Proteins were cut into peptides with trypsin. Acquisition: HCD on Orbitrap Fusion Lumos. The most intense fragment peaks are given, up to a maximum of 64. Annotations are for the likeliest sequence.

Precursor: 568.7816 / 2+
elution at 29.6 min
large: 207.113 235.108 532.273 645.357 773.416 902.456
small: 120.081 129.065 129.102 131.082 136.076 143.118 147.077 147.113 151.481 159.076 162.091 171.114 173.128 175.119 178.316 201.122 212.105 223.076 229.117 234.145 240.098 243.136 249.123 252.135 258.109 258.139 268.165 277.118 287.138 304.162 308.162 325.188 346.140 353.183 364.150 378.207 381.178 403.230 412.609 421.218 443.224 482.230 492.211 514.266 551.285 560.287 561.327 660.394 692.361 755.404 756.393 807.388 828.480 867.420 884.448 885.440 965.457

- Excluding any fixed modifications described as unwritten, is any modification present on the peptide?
  None.

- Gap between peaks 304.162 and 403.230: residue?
  Delta = 99.068; match: valine (V) (residue mass 99.068).

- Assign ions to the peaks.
  F immonium at 120.081 | y1 at 175.119 | internal EV-28 at 201.122 | a2 at 207.113 | internal EV at 229.117 | b2 at 235.108 | internal EQ-18 at 240.098 | internal IE at 243.136 | internal FE-28 at 249.123 | internal EQ at 258.109 | internal FE at 277.118 | y2-17 at 287.138 | y2 at 304.162 | b3-18 at 346.140 | b3 at 364.150 | y6-18^2 at 378.207 | y3 at 403.230 | y7-17^2 at 443.224 | b4 at 492.211 | y4-18 at 514.266 | y4 at 532.273 | y5 at 645.357 | y6-18 at 755.404 | y6-17 at 756.393 | y6 at 773.416 | y7-18 at 884.448 | y7-17 at 885.440 | y7 at 902.456

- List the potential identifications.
  1. SFEQIEVER | 99%

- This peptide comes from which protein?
  Gamma carbonic anhydrase 2, mitochondrial (GAMMACA2, Q9C6B3), residues 221 to 229.

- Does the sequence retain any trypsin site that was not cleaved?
  No.